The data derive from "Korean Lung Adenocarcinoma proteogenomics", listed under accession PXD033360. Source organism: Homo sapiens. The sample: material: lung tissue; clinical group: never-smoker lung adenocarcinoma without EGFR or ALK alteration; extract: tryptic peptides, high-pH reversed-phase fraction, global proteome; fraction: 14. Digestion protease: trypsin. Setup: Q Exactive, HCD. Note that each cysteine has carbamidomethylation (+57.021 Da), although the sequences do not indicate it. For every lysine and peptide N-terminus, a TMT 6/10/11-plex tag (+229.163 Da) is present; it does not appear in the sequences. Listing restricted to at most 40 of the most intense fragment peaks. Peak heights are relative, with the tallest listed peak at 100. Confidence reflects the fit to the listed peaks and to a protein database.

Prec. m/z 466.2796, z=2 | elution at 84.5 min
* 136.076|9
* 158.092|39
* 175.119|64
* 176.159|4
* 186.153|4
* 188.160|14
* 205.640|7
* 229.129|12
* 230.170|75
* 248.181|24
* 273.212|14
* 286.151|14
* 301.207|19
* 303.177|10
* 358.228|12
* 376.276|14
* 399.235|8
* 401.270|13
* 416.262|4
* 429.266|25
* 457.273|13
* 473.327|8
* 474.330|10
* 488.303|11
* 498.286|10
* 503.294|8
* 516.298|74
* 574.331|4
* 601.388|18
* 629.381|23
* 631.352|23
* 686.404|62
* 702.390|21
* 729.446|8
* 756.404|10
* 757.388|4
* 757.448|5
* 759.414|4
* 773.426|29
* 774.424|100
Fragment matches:
  175.119 y1
  303.177 y3
  416.262 y4
  503.294 y5
  574.331 y6
  631.352 y7
  301.207 b1
  358.228 b2
  429.266 b3
  516.298 b4
  629.381 b5
  686.404 b6
  757.448 b7
  158.092 y1-NH3
  229.129 y2-NH3
  286.151 y3-NH3
  399.235 y4-NH3
  498.286 b4-H2O
  273.212 a1
  401.270 a3
  488.303 a4
  601.388 a5
  729.446 a7
  457.273 prec-H2O++
  230.170 intact tag
Assignment: AGASLGAR, probability 0.99
Mods: only the fixed ones; Elemental formula: C36[13C]4H71N12[15N]O12; Calculated mass: 930.5450 Da; Intensity explained: 69%; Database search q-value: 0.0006; Observed mass: 930.545 Da; Order not shown by the fragments: none